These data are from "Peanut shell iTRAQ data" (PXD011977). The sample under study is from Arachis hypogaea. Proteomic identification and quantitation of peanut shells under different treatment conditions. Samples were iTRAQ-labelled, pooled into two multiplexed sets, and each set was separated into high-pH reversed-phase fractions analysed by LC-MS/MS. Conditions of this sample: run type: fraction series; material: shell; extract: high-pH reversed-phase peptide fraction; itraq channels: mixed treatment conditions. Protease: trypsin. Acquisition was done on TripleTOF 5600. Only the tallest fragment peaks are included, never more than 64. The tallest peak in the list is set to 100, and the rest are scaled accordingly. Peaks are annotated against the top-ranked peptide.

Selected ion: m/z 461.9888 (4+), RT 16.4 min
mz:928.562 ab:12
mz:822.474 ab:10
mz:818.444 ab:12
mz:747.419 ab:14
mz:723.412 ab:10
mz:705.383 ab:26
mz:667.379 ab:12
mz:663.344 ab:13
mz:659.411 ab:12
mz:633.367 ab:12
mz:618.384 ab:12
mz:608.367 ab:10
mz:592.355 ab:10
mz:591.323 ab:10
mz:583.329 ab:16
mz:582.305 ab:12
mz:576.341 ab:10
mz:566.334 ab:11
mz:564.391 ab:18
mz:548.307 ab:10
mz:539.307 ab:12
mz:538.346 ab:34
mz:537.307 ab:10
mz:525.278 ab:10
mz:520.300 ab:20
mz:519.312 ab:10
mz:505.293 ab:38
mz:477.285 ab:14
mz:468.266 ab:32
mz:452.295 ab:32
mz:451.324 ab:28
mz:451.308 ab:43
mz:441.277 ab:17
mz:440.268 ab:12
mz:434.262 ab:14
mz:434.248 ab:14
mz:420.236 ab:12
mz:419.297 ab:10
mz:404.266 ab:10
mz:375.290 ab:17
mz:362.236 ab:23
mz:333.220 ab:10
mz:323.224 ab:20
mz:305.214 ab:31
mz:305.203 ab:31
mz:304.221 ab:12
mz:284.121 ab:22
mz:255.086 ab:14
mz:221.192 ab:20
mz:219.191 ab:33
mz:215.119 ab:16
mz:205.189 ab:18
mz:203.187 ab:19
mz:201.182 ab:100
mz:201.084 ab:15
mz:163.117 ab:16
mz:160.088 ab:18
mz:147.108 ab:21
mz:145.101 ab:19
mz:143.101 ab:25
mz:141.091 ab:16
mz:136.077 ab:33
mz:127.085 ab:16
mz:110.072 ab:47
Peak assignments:
* 305.214 = cleaved tag
* 434.262 = b1
* 451.324 = y1
* 505.293 = b2
* 538.346 = y2
* 618.384 = b3
* 747.419 = b4
* 818.444 = b5
Call: [iTRAQ8plex]-EALEAMETQSK[iTRAQ8plex]
Match probability: 90%
Could also be: -
Error: -29.8 ppm
Intensity explained: 15%
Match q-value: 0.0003
Source protein: ATP synthase 24 kDa subunit, mitochondrial (Ahy_A03g011981, A0A445DS79)
Precursor neutral mass: 1843.926 Da
Order not shown by the fragments: M6-Q9